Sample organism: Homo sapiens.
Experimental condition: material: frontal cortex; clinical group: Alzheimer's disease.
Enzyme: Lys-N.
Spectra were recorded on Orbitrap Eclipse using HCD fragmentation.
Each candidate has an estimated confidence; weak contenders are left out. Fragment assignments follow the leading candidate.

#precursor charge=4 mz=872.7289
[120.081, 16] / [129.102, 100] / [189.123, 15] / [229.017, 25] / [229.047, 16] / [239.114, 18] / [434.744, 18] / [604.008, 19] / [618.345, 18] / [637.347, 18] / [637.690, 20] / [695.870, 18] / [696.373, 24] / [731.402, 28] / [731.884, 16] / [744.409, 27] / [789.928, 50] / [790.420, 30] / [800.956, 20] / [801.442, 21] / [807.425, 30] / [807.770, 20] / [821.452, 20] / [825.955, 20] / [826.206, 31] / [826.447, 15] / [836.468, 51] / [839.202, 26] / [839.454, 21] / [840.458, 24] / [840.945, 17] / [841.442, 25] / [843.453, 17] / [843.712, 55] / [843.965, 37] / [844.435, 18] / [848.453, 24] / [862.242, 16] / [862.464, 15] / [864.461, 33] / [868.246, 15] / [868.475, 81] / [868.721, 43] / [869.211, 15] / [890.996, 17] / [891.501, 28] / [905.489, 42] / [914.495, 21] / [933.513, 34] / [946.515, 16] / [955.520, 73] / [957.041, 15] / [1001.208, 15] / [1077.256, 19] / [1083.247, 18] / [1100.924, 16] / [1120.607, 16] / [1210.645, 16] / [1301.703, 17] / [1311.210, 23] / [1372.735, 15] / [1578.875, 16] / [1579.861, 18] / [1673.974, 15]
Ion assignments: y2 (189.123), y8^2 (434.744), y6 (618.345), b17^3 (637.347), b13^2 (744.409), y16^2 (789.928), b14^2 (800.956), b23^3 (807.425), b15^2 (836.468), y17^2 (840.458), y8 (868.475), b17-18^2 (946.515), y9 (955.520), y32^3 (1120.607), b23^2 (1210.645), b25-18^2 (1301.703), y26-18^2 (1372.735), y16 (1578.875), y30^2 (1579.861)
Top hit: KNSPLVSRLTLYDIAHTPGVAADLSHIETKAAV [strong, 90%]
Modifications: none | Calculated monoisotopic mass: 3486.8835 Da | Matched intensity: 33% | Protein match: Malate dehydrogenase, mitochondrial (MDH2, P40926) | Precursor neutral mass: 3486.886 Da | Order not fixed by the main ion series: N2-S3, P4-D13, P18-D23, H26-I27, E28-A31, A32-V33